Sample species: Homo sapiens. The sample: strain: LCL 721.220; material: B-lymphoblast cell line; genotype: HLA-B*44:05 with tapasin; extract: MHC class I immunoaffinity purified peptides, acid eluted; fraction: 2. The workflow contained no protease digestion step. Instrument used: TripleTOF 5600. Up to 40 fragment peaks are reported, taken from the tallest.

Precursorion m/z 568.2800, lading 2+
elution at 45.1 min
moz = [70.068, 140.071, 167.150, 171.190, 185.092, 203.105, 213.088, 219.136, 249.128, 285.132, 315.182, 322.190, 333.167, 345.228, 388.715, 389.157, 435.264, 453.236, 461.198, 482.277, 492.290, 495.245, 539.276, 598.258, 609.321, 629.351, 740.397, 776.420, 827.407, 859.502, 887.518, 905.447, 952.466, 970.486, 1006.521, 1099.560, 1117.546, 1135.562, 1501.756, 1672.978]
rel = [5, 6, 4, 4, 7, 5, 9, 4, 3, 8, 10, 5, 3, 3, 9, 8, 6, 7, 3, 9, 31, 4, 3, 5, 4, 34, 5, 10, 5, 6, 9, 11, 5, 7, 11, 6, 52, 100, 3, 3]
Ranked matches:
1. ETEFHGLRF - 99%
Precursor error: -0.3 ppm
Share of listed intensity explained: 61%
Backbone bonds with an ion: 8 of 8
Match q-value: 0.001
Source protein: Ribosomal oxygenase 2 (RIOX2, Q8IUF8)
Protein positions: 411-419
Observed mass: 1134.545 Da
Labelled peaks: a2 203.105 | b2-H2O 213.088 | y5++ 315.182 | y2 322.190 | y6++ 388.715 | y3 435.264 | y7++ 453.236 | y4 492.290 | y8-NH3++ 495.245 | y5 629.351 | y6 776.420 | y7 905.447 | b8-H2O 952.466 | b8 970.486 | y8 1006.521 | prec 1135.562